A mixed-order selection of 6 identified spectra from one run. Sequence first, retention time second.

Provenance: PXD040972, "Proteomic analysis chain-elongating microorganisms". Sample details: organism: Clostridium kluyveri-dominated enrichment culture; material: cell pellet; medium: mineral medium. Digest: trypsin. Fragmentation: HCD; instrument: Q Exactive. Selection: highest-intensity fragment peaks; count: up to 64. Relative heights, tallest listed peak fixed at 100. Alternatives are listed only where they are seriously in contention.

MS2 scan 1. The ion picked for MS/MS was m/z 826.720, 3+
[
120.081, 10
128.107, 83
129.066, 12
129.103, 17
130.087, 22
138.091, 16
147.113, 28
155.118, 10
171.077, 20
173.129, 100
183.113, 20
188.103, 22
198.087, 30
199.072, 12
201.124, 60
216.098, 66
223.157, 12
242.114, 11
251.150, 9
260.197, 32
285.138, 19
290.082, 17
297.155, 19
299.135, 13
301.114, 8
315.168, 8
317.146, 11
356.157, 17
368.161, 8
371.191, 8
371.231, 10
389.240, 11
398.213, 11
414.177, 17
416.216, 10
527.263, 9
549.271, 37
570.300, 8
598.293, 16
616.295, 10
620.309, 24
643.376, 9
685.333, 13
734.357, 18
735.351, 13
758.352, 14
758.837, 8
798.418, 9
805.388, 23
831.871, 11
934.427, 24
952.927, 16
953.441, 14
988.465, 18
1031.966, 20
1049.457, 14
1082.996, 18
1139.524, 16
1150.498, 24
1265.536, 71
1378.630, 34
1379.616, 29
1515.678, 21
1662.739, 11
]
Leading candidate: VTNTSALEFHIDTDEANAC[Carbamidomethyl]EIK
Chance of being right: 0.99
Identified fragments: 120.081 = Imm-F | 129.103 = y(1)-H2O | 130.087 = y(1)-NH3 | 147.113 = y(1) | 173.129 = a(2) | 183.113 = b(2)-H2O | 188.103 = internal TN-CO | 198.087 = internal TN-H2O | 201.124 = b(2) | 216.098 = internal TN | 223.157 = internal HI-CO | 251.150 = internal HI | 260.197 = y(2) | 290.082 = internal C[Carbamidomethyl]E | 297.155 = b(3)-H2O | 299.135 = internal TNT-H2O | 315.168 = b(3) | 317.146 = internal TNT | 371.231 = y(3)-H2O | 389.240 = y(3) | 414.177 = internal EFH | 416.216 = b(4) | 527.263 = internal LEFH | 549.271 = y(4) | 620.309 = y(5) | 734.357 = y(6) | 758.352 = y(13)++ | 805.388 = y(7) | 831.871 = y(14)++ | 934.427 = y(8) | 952.927 = y(16)++ | 988.465 = y(17)++ | 1031.966 = y(18)++ | 1049.457 = y(9) | 1139.524 = y(20)++ | 1150.498 = y(10) | 1265.536 = y(11) | 1378.630 = y(12) | 1515.678 = y(13) | 1662.739 = y(14)
RT (min): 87.8

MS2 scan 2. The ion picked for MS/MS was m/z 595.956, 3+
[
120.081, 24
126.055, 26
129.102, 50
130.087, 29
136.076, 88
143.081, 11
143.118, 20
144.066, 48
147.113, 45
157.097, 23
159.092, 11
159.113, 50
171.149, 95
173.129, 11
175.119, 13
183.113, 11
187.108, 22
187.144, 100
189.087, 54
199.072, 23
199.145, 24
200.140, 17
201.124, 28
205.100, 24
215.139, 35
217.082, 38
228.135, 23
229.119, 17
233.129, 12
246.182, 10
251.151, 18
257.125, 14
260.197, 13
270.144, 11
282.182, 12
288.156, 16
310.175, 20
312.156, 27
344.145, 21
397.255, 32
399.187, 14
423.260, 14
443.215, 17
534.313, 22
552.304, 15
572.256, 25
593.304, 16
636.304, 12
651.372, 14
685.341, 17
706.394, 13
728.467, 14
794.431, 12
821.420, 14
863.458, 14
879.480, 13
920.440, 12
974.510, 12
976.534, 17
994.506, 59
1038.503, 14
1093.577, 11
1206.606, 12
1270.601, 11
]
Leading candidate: DTLSVTMEDM[Oxidation]LHHIK
Chance of being right: 0.99
Identified fragments: 129.102 = y(1)-H2O | 130.087 = y(1)-NH3 | 147.113 = y(1) | 189.087 = a(2) | 199.072 = b(2)-H2O | 217.082 = b(2) | 260.197 = y(2) | 270.144 = internal SVT-H2O | 288.156 = internal SVT | 312.156 = b(3)-H2O | 397.255 = y(3) | 399.187 = b(4)-H2O | 534.313 = y(4) | 685.341 = y(11)++ | 794.431 = y(6) | 974.510 = y(8)-CH4SO | 1038.503 = y(8) | 1270.601 = y(10)
RT (min): 76.2

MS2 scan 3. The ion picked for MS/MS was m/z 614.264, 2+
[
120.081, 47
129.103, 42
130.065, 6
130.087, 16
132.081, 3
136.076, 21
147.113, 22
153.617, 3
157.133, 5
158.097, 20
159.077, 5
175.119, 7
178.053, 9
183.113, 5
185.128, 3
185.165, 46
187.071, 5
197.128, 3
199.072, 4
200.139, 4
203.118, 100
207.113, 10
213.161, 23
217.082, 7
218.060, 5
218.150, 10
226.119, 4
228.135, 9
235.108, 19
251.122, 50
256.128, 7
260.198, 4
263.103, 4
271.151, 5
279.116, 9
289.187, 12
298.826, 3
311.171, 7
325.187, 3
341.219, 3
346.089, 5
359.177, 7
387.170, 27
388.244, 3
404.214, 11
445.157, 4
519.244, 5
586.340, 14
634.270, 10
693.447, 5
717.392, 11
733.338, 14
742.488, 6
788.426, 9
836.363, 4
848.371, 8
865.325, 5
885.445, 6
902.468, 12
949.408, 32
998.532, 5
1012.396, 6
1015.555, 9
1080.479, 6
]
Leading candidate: FMTDVDDDAAK
Chance of being right: 0.99
Identified fragments: 120.081 = Imm-F | 129.103 = y(1)-H2O | 130.087 = y(1)-NH3 | 147.113 = y(1) | 200.139 = y(2)-H2O | 218.150 = y(2) | 251.122 = a(2) | 279.116 = b(2) | 289.187 = y(3) | 346.089 = internal DDD | 404.214 = y(4) | 445.157 = internal DVDD | 519.244 = y(5) | 634.270 = y(6) | 733.338 = y(7) | 848.371 = y(8) | 949.408 = y(9)
Probably mixed in: VIINAGNNATLK, 2+, precursor 614.36. Ions: 213.161 = b(2) | 260.198 = y(2) | 717.392 = y(7) | 788.426 = y(8) | 902.468 = y(9) | 1015.555 = y(10)
RT (min): 40.9

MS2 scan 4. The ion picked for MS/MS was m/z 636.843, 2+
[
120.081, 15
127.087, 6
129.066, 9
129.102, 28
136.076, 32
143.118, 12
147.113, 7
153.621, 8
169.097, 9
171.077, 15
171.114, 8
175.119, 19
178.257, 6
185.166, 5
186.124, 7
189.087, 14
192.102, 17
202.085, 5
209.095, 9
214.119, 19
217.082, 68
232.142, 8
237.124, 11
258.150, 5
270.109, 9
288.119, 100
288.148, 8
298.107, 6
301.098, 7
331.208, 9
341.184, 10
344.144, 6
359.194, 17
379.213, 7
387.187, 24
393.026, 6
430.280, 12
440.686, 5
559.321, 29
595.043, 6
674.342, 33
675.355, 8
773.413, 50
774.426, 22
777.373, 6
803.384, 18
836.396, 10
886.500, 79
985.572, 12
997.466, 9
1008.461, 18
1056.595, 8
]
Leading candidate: TDAVIVDEVVGR
Chance of being right: 0.99
Identified fragments: 143.118 = internal AV-CO | 171.114 = internal AV | 175.119 = y(1) | 189.087 = a(2) | 217.082 = b(2) | 232.142 = y(2) | 270.109 = b(3)-H2O | 288.119 = b(3) | 331.208 = y(3) | 344.144 = internal VDE | 359.194 = a(4) | 387.187 = b(4) | 430.280 = y(4) | 559.321 = y(5) | 674.342 = y(6) | 773.413 = y(7) | 886.500 = y(8) | 985.572 = y(9) | 1056.595 = y(10)
RT (min): 75.2

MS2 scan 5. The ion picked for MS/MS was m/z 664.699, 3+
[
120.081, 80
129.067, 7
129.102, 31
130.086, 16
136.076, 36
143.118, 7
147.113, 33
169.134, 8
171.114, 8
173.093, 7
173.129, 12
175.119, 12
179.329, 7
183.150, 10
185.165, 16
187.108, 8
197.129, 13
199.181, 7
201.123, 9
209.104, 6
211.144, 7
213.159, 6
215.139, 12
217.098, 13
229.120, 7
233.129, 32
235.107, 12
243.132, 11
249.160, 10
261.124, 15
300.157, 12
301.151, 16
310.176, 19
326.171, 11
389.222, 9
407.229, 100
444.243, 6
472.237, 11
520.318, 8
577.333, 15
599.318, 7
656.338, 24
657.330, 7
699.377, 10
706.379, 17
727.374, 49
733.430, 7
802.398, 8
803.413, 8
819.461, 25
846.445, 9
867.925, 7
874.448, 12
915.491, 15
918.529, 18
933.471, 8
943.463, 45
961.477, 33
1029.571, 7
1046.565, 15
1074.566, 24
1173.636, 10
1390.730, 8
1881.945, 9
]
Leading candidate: RLEEAGAFSIVLEGIPYK
Chance of being right: 0.99
Identified fragments: 120.081 = Imm-F | 129.067 = internal AG | 129.102 = y(1)-H2O | 130.086 = y(1)-NH3 | 136.076 = Imm-Y | 143.118 = internal GI-CO | 147.113 = y(1) | 171.114 = internal GI | 173.129 = internal SI-CO | 183.150 = internal IP-CO | 185.165 = internal IV-CO | 201.123 = internal SI | 211.144 = internal IP | 213.159 = internal IV | 215.139 = internal LE-CO | 217.098 = internal FS-H2O | 233.129 = internal PY-CO | 235.107 = internal FS | 243.132 = internal LE | 261.124 = internal PY | 300.157 = b(5)++ | 310.176 = y(2) | 389.222 = y(3)-H2O | 407.229 = y(3) | 472.237 = b(9)-H2O++ | 520.318 = y(4) | 577.333 = y(5) | 599.318 = b(5) | 656.338 = b(6) | 699.377 = b(13)-H2O++ | 706.379 = y(6) | 727.374 = b(7) | 819.461 = y(7) | 846.445 = a(8) | 874.448 = b(8) | 918.529 = y(8) | 943.463 = b(9)-H2O | 961.477 = b(9) | 1046.565 = a(10) | 1074.566 = b(10) | 1173.636 = b(11)
RT (min): 110.2

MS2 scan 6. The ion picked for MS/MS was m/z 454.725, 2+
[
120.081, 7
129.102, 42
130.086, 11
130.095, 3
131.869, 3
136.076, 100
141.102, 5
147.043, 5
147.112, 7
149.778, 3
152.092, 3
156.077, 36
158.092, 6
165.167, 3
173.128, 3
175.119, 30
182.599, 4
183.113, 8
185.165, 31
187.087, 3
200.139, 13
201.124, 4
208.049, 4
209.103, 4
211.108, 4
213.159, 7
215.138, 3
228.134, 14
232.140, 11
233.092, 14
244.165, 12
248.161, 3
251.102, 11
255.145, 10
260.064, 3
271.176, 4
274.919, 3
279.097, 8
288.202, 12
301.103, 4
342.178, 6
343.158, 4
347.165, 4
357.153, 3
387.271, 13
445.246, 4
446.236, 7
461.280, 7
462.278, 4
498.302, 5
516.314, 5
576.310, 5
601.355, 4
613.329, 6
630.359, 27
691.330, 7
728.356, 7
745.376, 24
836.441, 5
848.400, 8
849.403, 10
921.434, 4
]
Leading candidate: YDNEVIR
Chance of being right: 0.99
Identified fragments: 136.076 = Imm-Y | 158.092 = y(1)-NH3 | 175.119 = y(1) | 185.165 = internal VI-CO | 213.159 = internal VI | 251.102 = a(2) | 271.176 = y(2)-NH3 | 279.097 = b(2) | 288.202 = y(2) | 387.271 = y(3) | 498.302 = y(4)-H2O | 516.314 = y(4) | 613.329 = y(5)-NH3 | 630.359 = y(5) | 728.356 = y(6)-NH3 | 745.376 = y(6)
RT (min): 24.0